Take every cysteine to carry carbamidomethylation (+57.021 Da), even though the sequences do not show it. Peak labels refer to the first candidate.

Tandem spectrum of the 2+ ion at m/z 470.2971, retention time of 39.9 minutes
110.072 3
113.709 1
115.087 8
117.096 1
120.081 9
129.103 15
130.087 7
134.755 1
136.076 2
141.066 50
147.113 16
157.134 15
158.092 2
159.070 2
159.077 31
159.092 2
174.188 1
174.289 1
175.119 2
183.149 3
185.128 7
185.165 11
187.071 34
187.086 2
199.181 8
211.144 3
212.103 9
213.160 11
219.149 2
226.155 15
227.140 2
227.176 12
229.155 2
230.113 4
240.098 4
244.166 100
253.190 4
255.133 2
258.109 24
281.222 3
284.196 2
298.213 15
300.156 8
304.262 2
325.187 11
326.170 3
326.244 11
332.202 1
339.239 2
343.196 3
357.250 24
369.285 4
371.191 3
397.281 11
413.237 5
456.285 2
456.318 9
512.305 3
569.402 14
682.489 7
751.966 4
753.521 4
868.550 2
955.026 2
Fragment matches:
147.11 y1 +K
244.17 y2 +P
357.25 y3 +L
456.32 y4 +V
569.40 y5 +L
682.49 y6 +L
753.52 y7 +A
868.55 y8 +D
187.07 b2 +AD
258.11 b3 +A
371.19 b4 +L
129.10 y1-H2O
130.09 y1-NH3
226.16 y2-H2O
227.14 y2-NH3
339.24 y3-H2O
240.10 b3-H2O
159.08 a2
230.11 a3
343.20 a4
157.13 internal-AL-CO
183.15 internal-LP-CO
185.13 internal-AL
185.17 internal-LV-CO
199.18 internal-LL-CO
211.14 internal-LP
213.16 internal-LV
227.18 internal-LL
298.21 internal-ALL
300.16 internal-DAL
326.24 internal-LLV
397.28 internal-ALLV
413.24 internal-DALL
Best candidate: ADALLVLPK
Match confidence: very strong
Not ruled out: none in contention
Monoisotopic mass: 938.5801 Da
Matched intensity: 76%
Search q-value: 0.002
Termini: one end was not made by the enzyme
Residues whose order the peaks leave open: none

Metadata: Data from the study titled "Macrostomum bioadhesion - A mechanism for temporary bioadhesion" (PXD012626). Organism of origin: Macrostomum lignano. Conditions of this sample: strain: DV1. Protease: trypsin. Run on Q Exactive, fragmented with HCD.